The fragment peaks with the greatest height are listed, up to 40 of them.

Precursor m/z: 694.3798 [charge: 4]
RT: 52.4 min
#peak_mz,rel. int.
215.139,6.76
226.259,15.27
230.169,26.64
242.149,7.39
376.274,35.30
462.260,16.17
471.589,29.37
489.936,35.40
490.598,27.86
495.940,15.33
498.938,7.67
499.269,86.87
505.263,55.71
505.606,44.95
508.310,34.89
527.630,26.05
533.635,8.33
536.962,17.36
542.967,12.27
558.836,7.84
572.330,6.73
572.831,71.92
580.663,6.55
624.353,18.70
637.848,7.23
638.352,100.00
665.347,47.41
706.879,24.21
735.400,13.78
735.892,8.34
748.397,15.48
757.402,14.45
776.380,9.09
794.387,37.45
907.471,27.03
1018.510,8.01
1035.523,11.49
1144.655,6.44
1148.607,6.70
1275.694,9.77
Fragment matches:
- int TL, 215.139
- intact tag, 230.169
- int LQ, 242.149
- y1+, 376.274
- b8+++, 471.589
- b5++, 508.310
- b10+++, 542.967
- b6++, 572.831
- b11+++, 580.663
- b7++, 638.352
- y3+, 665.347
- b8++, 706.879
- b9-H2O++, 748.397
- b9++, 757.402
- y4-H2O+, 776.380
- y4+, 794.387
- y5+, 907.471
- y6-NH3+, 1018.510
- y6+, 1035.523
- b6+, 1144.655
- y7+, 1148.607
- b7+, 1275.694
Proposed sequence: [TMT6plex]-LK[TMT6plex]EADEMHTLLQLEC[Carbamidomethyl]EK[TMT6plex]
Probability: 99%
Precursor mass error: -2.2 ppm | Bond coverage: 11 of 16 | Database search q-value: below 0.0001 | Source protein: Kinectin (KTN1, Q86UP2) | Protein positions: 1122-1138 | Taxon: Homo sapiens | Observed mass: 2773.490 Da

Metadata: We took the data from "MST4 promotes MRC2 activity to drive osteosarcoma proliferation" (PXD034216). The sample was taken from Homo sapiens. Recorded for this sample: strain: SaOS-2; material: osteosarcoma cells; tmt mix: MST4 overexpression and empty vector control, three replicates each. The protease here was trypsin. Mass spectrometer Orbitrap Fusion, fragmentation HCD.